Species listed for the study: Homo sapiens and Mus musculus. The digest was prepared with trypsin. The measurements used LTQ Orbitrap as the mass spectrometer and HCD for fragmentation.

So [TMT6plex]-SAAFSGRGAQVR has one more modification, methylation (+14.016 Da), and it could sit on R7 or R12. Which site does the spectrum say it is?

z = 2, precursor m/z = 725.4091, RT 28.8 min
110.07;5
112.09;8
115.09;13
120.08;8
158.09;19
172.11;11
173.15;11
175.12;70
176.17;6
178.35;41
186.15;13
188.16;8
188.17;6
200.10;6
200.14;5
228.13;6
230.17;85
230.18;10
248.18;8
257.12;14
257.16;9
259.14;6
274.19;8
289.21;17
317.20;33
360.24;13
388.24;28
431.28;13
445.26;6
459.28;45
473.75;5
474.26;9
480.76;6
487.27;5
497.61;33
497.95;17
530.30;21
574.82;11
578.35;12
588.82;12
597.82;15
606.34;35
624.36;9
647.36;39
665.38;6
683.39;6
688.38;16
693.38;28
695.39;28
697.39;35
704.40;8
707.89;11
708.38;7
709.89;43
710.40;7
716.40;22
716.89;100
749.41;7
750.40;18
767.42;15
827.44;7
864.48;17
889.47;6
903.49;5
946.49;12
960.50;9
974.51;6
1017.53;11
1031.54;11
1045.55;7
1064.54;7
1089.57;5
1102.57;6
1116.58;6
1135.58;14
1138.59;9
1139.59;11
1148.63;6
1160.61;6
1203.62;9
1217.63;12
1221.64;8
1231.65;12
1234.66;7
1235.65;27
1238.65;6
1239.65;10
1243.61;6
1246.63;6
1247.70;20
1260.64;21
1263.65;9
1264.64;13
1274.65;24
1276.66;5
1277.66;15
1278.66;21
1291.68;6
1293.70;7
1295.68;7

Evidence: y(1) at 175.12, y(5) at 530.30 and b(10)++ at 588.82. Fits R7. Does not fit R12. Position of the modification: R7. Written out: [TMT6plex]-SAAFSGR[Methyl]GAQVR.

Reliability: 90%
Matched peaks: 112.09 is imm. R-NH3; 120.08 is imm. F; 158.09 is y(1)-NH3; 175.12 is y(1); 230.17 is cleaved tag; 257.12 is GAQ internal; 257.16 is y(2)-NH3; 274.19 is y(2); 289.21 is a(1); 317.20 is b(1); 360.24 is a(2); 388.24 is b(2); 431.28 is a(3); 459.28 is b(3); 480.76 is b(8)-NH3++; 487.27 is y(9)-H2O++; 530.30 is y(5); 578.35 is a(4); 588.82 is b(10)++; 606.34 is b(4); 665.38 is a(5); 683.39 is y(6)-NH3; 693.38 is b(5); 716.40 is precursor-H2O++; 716.89 is precursor-NH3++; 750.40 is b(6); 827.44 is y(8)-NH3; 903.49 is b(7)-NH3; 960.50 is b(8)-NH3; 974.51 is y(9)-NH3; 1031.54 is b(9)-NH3; 1045.55 is y(10)-NH3; 1116.58 is y(11)-NH3